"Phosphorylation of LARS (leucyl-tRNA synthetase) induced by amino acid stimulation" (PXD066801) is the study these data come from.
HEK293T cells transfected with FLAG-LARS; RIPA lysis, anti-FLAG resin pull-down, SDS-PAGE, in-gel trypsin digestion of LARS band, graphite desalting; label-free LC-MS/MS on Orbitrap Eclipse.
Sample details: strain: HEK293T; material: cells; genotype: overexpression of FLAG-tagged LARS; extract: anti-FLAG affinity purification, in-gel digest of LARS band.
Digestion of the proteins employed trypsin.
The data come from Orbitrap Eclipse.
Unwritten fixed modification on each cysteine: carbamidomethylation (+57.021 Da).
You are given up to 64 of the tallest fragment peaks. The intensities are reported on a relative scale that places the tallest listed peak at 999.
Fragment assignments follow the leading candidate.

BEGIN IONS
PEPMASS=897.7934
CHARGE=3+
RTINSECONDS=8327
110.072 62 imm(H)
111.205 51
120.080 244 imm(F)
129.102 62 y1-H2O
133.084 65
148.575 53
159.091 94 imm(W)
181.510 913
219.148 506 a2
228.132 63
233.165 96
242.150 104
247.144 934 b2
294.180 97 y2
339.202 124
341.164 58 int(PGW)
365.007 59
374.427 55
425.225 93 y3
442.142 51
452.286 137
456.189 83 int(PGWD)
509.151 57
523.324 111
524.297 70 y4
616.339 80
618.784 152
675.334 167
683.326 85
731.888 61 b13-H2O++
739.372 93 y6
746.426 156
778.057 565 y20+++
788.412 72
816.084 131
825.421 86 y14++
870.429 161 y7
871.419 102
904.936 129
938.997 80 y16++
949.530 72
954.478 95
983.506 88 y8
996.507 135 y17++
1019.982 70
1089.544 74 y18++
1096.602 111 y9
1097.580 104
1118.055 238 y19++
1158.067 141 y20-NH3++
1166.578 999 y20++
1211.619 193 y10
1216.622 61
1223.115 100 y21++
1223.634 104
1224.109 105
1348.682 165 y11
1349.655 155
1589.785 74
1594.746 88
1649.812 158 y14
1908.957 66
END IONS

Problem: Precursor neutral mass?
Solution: 2690.358 Da, calculated as (m/z − 1.00728) × 3.

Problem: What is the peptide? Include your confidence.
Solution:
1. VFLPGWDNISTLHDLLMSQVMFK (0.99)